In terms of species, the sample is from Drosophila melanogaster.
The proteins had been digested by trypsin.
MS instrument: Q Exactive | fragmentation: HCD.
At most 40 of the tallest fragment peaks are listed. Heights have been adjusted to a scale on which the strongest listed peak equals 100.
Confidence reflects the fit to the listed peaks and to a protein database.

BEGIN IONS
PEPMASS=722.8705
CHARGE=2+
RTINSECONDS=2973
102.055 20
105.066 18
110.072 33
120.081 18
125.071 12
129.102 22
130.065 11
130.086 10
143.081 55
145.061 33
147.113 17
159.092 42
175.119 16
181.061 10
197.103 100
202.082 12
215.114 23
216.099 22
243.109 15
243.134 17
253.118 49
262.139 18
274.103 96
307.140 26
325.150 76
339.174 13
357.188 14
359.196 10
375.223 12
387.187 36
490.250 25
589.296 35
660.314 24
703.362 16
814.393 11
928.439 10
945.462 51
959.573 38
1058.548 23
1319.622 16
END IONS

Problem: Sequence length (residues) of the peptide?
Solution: Peptide length = 13 residues.

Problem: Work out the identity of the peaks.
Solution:
274.103	b3
945.462	y8
387.187	b4
145.061	b2
490.250	y4
1058.548	y9
129.102	y1-18
102.055	imm E
262.139	y2
147.113	y1
703.362	y6
375.223	y3
814.393	y7-17
130.086	y1-17
928.439	y8-17

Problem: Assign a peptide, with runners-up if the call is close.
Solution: SGELINQNVDLDK (99%)

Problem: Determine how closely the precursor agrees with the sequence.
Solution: The theoretical m/z is 722.8675, which gives an error of +4.1 ppm.

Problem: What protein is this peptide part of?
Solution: Zinc finger protein 593 homolog (CG3224, Q9W3Y0), residues 41 to 53.

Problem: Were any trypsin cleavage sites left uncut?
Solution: It has none.